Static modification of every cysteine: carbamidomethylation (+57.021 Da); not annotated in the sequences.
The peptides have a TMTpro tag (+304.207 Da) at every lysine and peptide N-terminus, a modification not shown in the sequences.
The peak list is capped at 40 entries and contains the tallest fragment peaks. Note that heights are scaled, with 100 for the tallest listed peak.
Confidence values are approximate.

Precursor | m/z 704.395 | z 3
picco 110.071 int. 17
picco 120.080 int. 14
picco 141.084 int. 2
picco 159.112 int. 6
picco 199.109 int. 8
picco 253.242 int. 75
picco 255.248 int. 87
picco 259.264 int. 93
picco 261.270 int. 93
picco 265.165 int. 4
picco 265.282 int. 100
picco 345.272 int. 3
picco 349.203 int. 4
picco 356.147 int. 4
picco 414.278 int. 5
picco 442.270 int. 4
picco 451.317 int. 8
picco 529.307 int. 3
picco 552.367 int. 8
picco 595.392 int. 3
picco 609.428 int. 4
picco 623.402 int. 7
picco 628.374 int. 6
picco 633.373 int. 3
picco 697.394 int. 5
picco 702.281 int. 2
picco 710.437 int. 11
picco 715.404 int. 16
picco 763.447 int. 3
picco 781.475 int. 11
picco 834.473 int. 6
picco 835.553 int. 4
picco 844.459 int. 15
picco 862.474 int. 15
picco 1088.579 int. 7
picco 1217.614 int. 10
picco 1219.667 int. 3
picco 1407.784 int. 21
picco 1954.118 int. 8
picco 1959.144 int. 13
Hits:
1. HSVSFPEELASATK, high
Monoisotopic mass: 2110.1556 Da | Share of listed intensity explained: 24% | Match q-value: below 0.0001 | Measured neutral mass: 2110.163 Da
Peaks accounted for: imm. H = 110.071; imm. F = 120.080; b(4)-H2O²⁺ = 349.203; internal-PEE = 356.147; a(1) = 414.278; b(1) = 442.270; y(1) = 451.317; b(2) = 529.307; y(2) = 552.367; y(3) = 623.402; b(3) = 628.374; b(4)-H2O = 697.394; y(4) = 710.437; b(4) = 715.404; y(5) = 781.475; b(5)-H2O = 844.459; b(5) = 862.474; b(7) = 1088.579; b(8) = 1217.614

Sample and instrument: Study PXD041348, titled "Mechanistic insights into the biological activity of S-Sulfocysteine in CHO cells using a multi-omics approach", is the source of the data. Taxon: Cricetulus griseus. Sample details: run type: fraction series; strain: CHO-K1 GS; material: cells; extract: tryptic peptides, high pH reversed-phase fraction; fraction: fraction 3. Enzyme: trypsin. Recorded on timsTOF Pro.